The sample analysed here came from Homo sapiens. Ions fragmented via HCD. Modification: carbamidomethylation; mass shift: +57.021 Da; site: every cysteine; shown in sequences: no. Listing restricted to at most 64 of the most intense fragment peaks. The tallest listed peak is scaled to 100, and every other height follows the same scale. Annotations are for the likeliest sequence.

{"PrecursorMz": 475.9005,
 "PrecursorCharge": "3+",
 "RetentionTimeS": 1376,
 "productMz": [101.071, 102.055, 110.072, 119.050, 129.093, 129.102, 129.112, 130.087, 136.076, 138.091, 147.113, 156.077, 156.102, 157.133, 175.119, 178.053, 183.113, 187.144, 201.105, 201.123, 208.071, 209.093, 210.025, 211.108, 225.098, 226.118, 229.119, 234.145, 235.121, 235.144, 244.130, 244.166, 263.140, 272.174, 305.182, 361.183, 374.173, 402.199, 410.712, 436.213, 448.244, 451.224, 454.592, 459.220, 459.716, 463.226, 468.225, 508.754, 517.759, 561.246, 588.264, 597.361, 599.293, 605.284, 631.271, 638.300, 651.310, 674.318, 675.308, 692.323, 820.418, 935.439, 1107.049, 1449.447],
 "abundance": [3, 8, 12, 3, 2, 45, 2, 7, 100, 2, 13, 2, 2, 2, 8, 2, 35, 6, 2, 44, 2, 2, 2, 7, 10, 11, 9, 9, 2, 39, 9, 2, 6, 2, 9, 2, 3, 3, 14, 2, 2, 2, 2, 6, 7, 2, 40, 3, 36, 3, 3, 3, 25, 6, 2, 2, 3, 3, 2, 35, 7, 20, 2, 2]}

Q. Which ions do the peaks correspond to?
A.
147.113	y1
234.145	y2
305.182	y3
605.284	y6
692.323	y7
820.418	y8
410.712	y8^2
935.439	y9
468.225	y9^2
517.759	y10^2
599.293	y11^2
229.119	b2
129.102	y1-18
130.087	y1-17
402.199	y4-18
459.220	y5-18
459.716	y9-17^2
508.754	y10-18^2
211.108	b2-18
374.173	b3-18
588.264	b5-18
102.055	a1
201.123	a2
235.144	internal VY-28
244.130	internal DK
263.140	internal VY
101.071	Imm-Q
136.076	Imm-Y

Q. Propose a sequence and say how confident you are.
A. EVYVDKSQGDASK
ID confidence: 99%

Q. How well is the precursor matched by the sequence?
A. Referenced to the computed m/z of 475.9001, the error is +0.9 ppm.

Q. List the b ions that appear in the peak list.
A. b2.

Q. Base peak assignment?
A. Assignment for m/z 136.076: Imm-Y, i.e. the immonium ion of tyrosine.